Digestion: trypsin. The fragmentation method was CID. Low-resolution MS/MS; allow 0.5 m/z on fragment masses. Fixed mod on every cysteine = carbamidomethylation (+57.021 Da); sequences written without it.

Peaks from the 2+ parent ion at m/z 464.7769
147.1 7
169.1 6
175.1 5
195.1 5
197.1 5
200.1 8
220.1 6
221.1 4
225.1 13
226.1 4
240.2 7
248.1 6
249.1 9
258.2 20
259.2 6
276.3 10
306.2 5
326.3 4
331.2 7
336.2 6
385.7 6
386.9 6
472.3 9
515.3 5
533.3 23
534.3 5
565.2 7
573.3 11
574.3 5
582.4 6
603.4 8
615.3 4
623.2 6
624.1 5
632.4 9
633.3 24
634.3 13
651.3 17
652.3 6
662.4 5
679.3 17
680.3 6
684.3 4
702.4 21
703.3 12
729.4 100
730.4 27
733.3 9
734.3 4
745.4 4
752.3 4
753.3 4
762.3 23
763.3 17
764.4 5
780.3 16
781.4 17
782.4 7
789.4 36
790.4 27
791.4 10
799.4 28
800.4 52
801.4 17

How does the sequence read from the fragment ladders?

From precursor m/z 464.7769 and charge 2+, the neutral mass comes to 927.539 Da.

Take water plus a proton (19.018) as the start and read the y series from the C-terminus:
y1 147.1: +128.1 = K/Q
y3 331.2: +184.1 = a gap that could be A + L/I, or P + S
y5 533.3: +202.1 = a gap that could be A + M, or D + S, or T + T
y6 632.4: +99.1 = V
y7 729.4: +97.0 = P
y8 800.4: +71.0 = A
The whole peptide (MH+) lies 128.1 above the last y ion, matching K/Q

These singly charged ions give only part of the sequence: (K/Q)APV[202.1 Da][184.1 Da](K/Q).

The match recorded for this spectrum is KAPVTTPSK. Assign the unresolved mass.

The gap of 202.1 is TT, calculated 202.095.
The gap of 184.1 is PS, calculated 184.085.
Total: 927.539 Da calculated, 927.539 Da from the precursor.

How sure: 0.99
Peaks accounted for:
| m/z | ion |
|---|---|
| 147.1 | y1 |
| 331.2 | y3 |
| 533.3 | y5 |
| 632.4 | y6 |
| 729.4 | y7 |
| 800.4 | y8 |
| 200.1 | b2 |
| 515.3 | y5-H2O |
| 615.3 | y6-NH3 |
| 534.3 | y5 M+1 |
| 730.4 | y7 M+1 |
| 801.4 | y8 M+1 |